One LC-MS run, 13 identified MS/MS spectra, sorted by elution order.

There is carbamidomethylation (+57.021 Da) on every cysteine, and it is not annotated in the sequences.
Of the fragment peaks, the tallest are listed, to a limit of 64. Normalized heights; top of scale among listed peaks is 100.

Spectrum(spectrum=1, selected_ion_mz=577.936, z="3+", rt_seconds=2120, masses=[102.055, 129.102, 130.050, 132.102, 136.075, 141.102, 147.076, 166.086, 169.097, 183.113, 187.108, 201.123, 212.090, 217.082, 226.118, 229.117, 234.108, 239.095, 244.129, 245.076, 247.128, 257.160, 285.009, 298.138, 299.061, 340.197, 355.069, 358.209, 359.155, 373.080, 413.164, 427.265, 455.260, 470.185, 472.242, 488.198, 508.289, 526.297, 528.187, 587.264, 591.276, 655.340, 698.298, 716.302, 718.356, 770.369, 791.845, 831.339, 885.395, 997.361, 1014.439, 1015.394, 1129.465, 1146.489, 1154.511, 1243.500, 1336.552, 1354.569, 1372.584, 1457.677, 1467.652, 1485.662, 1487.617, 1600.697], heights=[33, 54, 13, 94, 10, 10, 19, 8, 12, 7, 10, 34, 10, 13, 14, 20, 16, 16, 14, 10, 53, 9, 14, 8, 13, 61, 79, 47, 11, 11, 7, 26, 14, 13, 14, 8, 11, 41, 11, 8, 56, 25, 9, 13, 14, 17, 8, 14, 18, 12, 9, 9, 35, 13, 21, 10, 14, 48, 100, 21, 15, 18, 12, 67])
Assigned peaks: y1 at 132.10; y2 at 247.13; y6 at 718.36; b3 at 257.16; b4 at 358.21; b5 at 455.26; b6 at 526.30; b7 at 655.34; b8 at 770.37; b9 at 885.40; b10 at 1014.44; b11 at 1129.47; b13 at 1372.58; b14 at 1485.66; b15 at 1600.70; y2-H2O at 229.12; b2-NH3 at 169.10; b4-H2O at 340.20; b6-H2O at 508.29; b13-H2O at 1354.57; b14-H2O at 1467.65; b15-H2O++ at 791.85; a5 at 427.27; a14 at 1457.68; int(ED-CO) at 217.08; int(DK) at 244.13; int(ED) at 245.08; int(PAE) at 298.14; int(DKD) at 359.16; int(PAED) at 413.16; int(DKDI) at 472.24; int(DEDK) at 488.20; immonium E at 102.06
Peptide matches:
* KGATPAEDDEDKDIDL	near certain

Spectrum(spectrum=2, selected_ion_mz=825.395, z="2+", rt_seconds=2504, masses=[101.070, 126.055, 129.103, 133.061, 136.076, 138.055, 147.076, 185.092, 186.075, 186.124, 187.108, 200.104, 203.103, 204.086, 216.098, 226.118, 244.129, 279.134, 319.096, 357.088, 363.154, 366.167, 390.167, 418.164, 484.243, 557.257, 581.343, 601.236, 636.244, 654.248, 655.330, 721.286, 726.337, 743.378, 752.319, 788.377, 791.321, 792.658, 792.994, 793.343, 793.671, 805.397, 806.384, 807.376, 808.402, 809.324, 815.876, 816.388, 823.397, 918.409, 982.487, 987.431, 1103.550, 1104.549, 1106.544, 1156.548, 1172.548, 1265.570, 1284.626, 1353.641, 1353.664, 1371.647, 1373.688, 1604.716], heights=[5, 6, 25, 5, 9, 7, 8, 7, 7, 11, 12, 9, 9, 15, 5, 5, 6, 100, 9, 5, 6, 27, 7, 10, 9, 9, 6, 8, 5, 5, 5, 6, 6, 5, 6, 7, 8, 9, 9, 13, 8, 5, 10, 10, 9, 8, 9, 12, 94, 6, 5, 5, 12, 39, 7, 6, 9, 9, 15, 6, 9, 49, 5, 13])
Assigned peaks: y2 at 279.13; y3 at 366.17; y12 at 1265.57; b2 at 200.10; b6 at 581.34; b10 at 982.49; b12 at 1156.55; b13 at 1284.63; b14 at 1371.65; b14-H2O at 1353.64; b15-NH3++ at 726.34; precursor-H2O++ at 816.39; int(VSG-H2O) at 226.12; int(VSG) at 244.13; immonium Q at 101.07; immonium Y at 136.08
Peptide matches:
* AQGKPVSGQESSQSPY	very likely

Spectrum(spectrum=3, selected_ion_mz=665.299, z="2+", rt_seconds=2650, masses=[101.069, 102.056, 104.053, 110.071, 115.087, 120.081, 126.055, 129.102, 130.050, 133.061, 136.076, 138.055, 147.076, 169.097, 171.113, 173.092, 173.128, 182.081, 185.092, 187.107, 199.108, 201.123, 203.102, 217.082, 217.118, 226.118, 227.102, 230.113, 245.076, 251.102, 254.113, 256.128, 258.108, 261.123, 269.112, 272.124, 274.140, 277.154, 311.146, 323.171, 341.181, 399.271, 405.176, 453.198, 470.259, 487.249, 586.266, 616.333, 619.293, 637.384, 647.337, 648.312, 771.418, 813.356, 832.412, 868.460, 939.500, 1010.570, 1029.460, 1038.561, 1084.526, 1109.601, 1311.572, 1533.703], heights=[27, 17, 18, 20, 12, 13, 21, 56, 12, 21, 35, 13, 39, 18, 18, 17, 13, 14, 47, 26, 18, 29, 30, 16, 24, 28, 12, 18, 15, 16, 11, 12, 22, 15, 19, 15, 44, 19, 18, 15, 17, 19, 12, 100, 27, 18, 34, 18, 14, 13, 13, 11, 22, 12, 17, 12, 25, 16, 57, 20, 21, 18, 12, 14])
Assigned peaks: y1 at 133.06; y5 at 586.27; b2 at 169.10; b3 at 226.12; immonium Q at 101.07; immonium M at 104.05; immonium Y at 136.08
Peptide matches:
* PAGSPGYNPPQMN	very likely

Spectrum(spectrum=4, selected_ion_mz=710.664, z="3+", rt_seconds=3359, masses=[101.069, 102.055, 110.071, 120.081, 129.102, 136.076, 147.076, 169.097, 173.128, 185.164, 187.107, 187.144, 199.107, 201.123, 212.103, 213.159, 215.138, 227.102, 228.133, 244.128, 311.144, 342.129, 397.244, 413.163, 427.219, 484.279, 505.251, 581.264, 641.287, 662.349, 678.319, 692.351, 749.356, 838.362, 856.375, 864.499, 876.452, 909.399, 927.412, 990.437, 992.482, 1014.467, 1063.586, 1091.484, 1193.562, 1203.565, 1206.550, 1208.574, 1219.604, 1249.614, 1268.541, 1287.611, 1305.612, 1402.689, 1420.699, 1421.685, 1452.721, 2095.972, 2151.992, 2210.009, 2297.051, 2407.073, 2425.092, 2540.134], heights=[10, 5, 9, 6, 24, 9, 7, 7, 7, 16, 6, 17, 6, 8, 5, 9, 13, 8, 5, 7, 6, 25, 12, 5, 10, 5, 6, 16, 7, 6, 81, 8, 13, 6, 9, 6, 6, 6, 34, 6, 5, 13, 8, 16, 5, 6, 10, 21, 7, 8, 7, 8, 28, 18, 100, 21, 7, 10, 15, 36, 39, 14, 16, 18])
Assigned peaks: y6 at 581.26; y7 at 678.32; y8 at 749.36; y12 at 1203.57; b6 at 641.29; b8 at 856.38; b9 at 927.41; b12 at 1268.54; b8-H2O at 838.36; b9-H2O at 909.40; int(PED) at 342.13; int(APED) at 413.16; immonium Q at 101.07; immonium E at 102.06; immonium H at 110.07
Peptide matches:
* HSLSSESQAPEDIAPPGSSPH	very likely

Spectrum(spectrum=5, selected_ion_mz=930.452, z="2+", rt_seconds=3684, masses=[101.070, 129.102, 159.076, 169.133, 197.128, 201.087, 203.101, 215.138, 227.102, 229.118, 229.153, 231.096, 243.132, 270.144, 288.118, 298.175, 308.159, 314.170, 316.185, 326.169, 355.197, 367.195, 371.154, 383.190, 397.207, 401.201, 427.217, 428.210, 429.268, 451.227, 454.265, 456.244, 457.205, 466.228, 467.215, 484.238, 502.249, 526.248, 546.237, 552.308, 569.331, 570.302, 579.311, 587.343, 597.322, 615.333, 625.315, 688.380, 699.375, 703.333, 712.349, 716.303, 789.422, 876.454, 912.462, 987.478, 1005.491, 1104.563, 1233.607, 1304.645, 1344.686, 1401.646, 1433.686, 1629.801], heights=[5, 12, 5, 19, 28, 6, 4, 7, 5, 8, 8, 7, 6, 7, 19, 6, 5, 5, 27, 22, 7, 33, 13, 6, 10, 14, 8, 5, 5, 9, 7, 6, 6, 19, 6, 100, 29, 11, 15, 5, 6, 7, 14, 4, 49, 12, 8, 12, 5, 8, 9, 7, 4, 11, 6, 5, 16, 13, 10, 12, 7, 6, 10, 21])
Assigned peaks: y2 at 229.15; y4 at 454.27; y6 at 688.38; y7 at 789.42; y8 at 876.45; y9 at 1005.49; y10 at 1104.56; y11 at 1233.61; y12 at 1304.65; y13 at 1433.69; y15 at 1629.80; b2 at 231.10; b4 at 427.22; y9-H2O at 987.48; a2 at 203.10; immonium Q at 101.07
Peptide matches:
* TEPVEAEVESTPHPQPL	near certain

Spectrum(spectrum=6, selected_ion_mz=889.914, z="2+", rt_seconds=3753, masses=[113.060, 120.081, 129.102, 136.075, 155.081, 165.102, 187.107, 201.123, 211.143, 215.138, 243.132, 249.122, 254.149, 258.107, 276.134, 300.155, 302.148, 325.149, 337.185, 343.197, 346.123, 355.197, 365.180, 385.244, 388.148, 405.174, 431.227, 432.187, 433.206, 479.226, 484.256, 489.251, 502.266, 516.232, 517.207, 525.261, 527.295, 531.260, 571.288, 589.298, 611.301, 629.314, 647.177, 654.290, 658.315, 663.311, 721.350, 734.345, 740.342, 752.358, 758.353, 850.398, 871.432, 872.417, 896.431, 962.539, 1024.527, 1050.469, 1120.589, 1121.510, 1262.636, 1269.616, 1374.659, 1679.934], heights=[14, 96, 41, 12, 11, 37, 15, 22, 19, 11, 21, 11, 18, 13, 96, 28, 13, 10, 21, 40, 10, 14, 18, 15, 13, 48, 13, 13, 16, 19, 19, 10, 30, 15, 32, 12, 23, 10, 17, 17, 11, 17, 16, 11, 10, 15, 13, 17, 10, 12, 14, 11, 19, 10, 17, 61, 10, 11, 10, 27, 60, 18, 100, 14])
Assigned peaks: y4 at 479.23; y6 at 721.35; y7 at 850.40; y9 at 1050.47; y10 at 1121.51; y13 at 1374.66; y14++ at 752.36; b2 at 276.13; b3 at 405.17; b6 at 658.32; b3-NH3 at 388.15; int(PGV) at 254.15; int(VAE) at 300.16; int(PGVAEA) at 525.26; immonium F at 120.08
Peptide matches:
* FQEPGVAEAELEKNMS	very likely

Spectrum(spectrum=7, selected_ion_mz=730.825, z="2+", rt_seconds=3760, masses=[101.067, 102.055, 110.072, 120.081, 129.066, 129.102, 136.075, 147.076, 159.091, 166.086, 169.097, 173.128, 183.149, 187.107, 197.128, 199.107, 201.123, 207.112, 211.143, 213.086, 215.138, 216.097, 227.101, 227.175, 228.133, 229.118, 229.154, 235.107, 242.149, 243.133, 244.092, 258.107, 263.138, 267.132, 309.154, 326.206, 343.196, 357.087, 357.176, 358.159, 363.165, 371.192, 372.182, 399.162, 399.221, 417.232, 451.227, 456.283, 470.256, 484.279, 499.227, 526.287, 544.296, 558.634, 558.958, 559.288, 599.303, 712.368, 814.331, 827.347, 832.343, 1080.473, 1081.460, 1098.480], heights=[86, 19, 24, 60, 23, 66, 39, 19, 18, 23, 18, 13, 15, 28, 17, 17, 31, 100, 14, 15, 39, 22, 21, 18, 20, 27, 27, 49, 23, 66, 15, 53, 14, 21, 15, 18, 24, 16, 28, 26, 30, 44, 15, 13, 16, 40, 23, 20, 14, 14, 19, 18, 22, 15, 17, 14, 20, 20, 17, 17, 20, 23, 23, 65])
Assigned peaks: y1 at 166.09; y2 at 267.13; y12 at 1098.48; b2 at 235.11; b3 at 363.17; b12 at 1080.47; y12-NH3 at 1081.46; b5-H2O at 499.23; a2 at 207.11; int(GSA) at 216.10; immonium F at 120.08
Peptide matches:
* SFQPGFGSAGGSNTF	very likely

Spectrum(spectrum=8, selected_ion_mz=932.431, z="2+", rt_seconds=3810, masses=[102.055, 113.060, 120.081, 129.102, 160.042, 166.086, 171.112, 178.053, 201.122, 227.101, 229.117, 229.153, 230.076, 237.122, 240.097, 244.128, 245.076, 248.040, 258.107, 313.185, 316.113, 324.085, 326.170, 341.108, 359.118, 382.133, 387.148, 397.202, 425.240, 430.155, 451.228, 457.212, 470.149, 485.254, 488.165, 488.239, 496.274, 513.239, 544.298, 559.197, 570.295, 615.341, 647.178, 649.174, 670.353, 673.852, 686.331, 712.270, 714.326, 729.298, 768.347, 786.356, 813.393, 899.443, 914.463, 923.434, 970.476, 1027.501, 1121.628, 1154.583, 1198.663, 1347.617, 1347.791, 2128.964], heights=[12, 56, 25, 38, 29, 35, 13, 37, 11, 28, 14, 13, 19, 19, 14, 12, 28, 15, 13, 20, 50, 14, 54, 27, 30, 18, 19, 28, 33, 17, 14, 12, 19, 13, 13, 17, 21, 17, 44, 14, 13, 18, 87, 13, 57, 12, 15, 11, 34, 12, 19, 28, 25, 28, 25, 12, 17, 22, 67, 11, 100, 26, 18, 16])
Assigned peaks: y1 at 166.09; y2 at 237.12; b3 at 313.19; b7 at 786.36; b8 at 899.44; b9 at 970.48; b10 at 1027.50; b7-H2O at 768.35; immonium E at 102.06; immonium F at 120.08
Peptide matches:
* LAQQESEIAGIENDEAF	very likely

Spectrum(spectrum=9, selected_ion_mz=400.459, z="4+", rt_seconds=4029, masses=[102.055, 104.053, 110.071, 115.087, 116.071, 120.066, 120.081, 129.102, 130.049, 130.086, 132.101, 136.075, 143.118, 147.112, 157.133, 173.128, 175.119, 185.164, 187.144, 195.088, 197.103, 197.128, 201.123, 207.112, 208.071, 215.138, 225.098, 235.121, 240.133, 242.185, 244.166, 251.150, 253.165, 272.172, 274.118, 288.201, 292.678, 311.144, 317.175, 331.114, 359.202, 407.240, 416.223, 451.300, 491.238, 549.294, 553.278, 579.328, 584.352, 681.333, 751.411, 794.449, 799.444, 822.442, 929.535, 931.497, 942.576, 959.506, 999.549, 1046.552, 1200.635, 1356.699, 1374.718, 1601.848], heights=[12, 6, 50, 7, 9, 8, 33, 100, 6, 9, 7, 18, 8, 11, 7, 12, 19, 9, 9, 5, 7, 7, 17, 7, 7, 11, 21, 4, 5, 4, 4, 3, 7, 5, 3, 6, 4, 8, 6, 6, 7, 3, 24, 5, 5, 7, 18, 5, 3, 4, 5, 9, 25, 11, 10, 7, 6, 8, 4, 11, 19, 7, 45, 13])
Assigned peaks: y1 at 175.12; y3 at 359.20; y4 at 416.22; y5 at 553.28; y7 at 681.33; y13 at 1374.72; b2 at 225.10; y13-H2O at 1356.70; a2 at 197.10; immonium E at 102.06; immonium H at 110.07
Peptide matches:
* SHPREPTLGAHGPSR	very likely

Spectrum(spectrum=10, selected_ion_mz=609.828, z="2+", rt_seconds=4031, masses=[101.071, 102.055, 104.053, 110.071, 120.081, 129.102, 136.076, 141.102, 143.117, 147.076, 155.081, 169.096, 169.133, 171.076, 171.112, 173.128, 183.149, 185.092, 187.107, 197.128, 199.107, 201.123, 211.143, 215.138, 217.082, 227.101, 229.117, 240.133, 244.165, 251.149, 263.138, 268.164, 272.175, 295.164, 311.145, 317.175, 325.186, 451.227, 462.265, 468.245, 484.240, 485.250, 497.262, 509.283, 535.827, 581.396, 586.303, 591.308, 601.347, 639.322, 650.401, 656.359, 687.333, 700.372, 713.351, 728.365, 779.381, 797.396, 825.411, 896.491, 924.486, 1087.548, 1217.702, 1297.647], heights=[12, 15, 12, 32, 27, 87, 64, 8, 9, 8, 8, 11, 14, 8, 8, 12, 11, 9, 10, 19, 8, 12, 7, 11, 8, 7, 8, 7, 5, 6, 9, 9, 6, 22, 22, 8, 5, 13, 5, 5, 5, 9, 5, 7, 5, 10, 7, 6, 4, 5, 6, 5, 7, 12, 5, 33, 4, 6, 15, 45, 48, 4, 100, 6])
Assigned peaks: y2 at 295.16; b2 at 217.08; b8 at 728.37; b9 at 825.41; b10 at 924.49; b11 at 1087.55; b7-H2O at 639.32; a8 at 700.37; a10 at 896.49; int(APV) at 268.16; int(GAPV) at 325.19; immonium E at 102.06; immonium Y at 136.08
Peptide matches:
* SERVGAGAPVYL	very likely

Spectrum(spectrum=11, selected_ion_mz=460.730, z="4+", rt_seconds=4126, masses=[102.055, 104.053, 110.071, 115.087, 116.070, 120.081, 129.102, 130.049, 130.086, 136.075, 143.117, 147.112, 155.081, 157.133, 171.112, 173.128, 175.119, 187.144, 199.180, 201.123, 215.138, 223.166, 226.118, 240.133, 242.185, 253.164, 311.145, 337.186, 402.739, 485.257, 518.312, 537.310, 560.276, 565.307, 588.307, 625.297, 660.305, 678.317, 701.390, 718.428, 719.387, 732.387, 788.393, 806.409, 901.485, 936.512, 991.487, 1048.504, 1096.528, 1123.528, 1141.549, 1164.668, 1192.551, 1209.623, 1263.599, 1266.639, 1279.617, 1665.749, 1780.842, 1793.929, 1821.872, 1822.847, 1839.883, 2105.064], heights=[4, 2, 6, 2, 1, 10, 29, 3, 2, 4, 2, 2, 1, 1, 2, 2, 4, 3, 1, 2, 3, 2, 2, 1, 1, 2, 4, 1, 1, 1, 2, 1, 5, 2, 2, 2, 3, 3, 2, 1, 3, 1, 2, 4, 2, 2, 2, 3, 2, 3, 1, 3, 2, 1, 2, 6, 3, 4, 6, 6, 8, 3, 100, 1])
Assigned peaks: y1 at 175.12; y5 at 560.28; y9 at 991.49; y10 at 1048.50; y12 at 1192.55; y13++ at 625.30; b12-NH3 at 1263.60; precursor at 1839.88; immonium M at 104.05; immonium F at 120.08
Peptide matches:
* RRMFGGSGTSSRPSSNR	very likely

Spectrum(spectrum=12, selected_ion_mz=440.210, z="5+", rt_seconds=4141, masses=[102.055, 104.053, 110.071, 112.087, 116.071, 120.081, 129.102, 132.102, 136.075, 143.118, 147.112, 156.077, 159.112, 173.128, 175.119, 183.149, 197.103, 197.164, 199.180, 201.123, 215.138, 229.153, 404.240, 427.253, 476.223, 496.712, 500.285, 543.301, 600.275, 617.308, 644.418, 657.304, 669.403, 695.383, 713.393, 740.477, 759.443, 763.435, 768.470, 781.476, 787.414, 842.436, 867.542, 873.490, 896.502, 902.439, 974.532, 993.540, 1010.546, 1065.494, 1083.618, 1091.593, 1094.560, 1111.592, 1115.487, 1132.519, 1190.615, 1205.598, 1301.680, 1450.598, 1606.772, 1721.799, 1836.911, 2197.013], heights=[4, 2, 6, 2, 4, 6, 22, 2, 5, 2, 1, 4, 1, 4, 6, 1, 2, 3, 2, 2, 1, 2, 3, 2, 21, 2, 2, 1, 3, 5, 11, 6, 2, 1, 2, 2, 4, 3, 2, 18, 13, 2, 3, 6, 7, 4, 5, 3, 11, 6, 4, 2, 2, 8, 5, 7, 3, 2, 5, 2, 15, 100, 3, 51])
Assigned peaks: y1 at 175.12; y6 at 617.31; y8 at 787.41; y9 at 902.44; y10 at 1065.49; y15 at 1606.77; y16 at 1721.80; b4 at 476.22; b10 at 1132.52; b2-NH3 at 197.10; b10-NH3 at 1115.49; b13-NH3 at 1450.60; precursor at 2197.01; int(RGRG) at 427.25; immonium R-NH3 at 112.09; immonium F at 120.08; immonium Y at 136.08
Peptide matches:
* GRFDDRGRGDYDGIGGRGDR	very likely
Likely interfering peptide: KIVDGRVVSETNDTRVLRH, charge 5, m/z 439.65; its peaks: y1 at 156.08; b6 at 669.40; b7 at 768.47; y6 at 781.48; b8 at 867.54; y7 at 896.50; y8 at 1010.55; b10 at 1083.62; y9 at 1111.59

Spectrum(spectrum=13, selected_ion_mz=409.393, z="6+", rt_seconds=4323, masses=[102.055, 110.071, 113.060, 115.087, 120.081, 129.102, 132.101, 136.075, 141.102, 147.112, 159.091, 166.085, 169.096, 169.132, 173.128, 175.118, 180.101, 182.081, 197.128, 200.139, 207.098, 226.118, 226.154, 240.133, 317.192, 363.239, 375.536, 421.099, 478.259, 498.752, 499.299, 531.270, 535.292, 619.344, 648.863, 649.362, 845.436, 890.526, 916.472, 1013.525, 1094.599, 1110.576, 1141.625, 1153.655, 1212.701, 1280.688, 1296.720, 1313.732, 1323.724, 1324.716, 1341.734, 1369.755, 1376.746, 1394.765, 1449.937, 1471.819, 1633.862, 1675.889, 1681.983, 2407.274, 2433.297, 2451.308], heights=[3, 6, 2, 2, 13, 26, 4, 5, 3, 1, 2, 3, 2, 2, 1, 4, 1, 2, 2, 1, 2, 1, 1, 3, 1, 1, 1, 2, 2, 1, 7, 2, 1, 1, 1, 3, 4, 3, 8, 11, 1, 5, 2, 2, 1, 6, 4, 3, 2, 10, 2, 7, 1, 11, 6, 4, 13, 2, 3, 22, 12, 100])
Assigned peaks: y1 at 175.12; y4 at 531.27; y7 at 845.44; y8 at 916.47; y9 at 1013.53; y10 at 1110.58; b10 at 1141.63; b12 at 1341.73; y9-NH3++ at 498.75; b12-H2O at 1323.72; b12-NH3 at 1324.72; b16-H2O at 1675.89; precursor at 2451.31
Peptide matches:
* PRGSRSRTSRVTPPASRAPQMR	very likely

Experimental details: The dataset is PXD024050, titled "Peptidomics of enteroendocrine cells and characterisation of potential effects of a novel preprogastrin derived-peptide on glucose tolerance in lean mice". Sampled organism(s): Mus musculus. Peptidomics of mouse enteroendocrine cells (FACS-purified NeuroD1/YFP-positive cells), gastrointestinal tissue and primary intestinal culture supernatants to identify novel gut-derived peptides. Designs include regional comparison along the gut, basal versus forskolin/IBMX/glucose-stimulated secretion, and lean versus high fat diet-fed mice. Selected candidate peptides were then tested in vivo for effects on glucose tolerance. FACS-sorted cells or tissue homogenised in 6 M guanidine HCl, 80% acetonitrile precipitation, HLB µElution SPE, reduction and alkylation; nano-flow LC-MS/MS on Q Exactive Plus, data-dependent acquisition, PEAKS identification. Take into account that no protease digestion was applied to these peptides.